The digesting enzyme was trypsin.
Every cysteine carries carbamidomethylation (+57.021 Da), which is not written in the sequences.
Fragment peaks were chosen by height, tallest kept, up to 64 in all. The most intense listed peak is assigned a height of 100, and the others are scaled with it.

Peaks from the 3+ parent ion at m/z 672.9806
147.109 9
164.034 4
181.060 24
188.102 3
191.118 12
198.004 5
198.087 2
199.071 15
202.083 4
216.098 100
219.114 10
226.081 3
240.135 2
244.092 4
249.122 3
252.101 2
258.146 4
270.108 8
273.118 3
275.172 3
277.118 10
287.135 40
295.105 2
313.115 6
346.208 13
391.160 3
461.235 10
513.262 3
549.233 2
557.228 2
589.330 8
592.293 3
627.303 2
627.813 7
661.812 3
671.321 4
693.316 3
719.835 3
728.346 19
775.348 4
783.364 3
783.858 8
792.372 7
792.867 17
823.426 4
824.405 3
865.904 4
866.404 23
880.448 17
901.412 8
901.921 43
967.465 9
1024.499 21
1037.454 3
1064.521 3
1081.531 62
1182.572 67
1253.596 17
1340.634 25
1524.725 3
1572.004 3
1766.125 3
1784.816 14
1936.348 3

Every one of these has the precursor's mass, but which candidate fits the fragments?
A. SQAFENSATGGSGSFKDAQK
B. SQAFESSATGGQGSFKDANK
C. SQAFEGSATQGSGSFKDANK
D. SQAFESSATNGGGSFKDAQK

Candidate A, SQAFENSATGGSGSFKDAQK.

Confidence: 0.99
Peak identities:
m/z 188.102: a2
m/z 191.118: AF-CO internal
m/z 198.087: b2-H2O
m/z 199.071: b2-NH3
m/z 202.083: NS internal
m/z 216.098: b2
m/z 219.114: AF internal
m/z 226.081: EN-H2O internal
m/z 244.092: EN internal
m/z 249.122: FE-CO internal
m/z 258.146: y2-NH3
m/z 270.108: b3-NH3
m/z 273.118: NSA internal
m/z 275.172: y2
m/z 277.118: FE internal
m/z 287.135: b3
m/z 346.208: y3
m/z 391.160: FEN internal
m/z 461.235: y4
m/z 589.330: y5
m/z 627.303: y13++
m/z 661.812: y14-H2O++
m/z 783.364: y16-H2O++
m/z 783.858: y16-NH3++
m/z 792.372: y16++
m/z 823.426: y7
m/z 865.904: y17++
m/z 880.448: y8
m/z 901.412: y18++
m/z 967.465: y9
m/z 1024.499: y10
m/z 1064.521: y11-NH3
m/z 1081.531: y11
m/z 1182.572: y12
m/z 1253.596: y13
m/z 1340.634: y14
m/z 1784.816: y18-NH3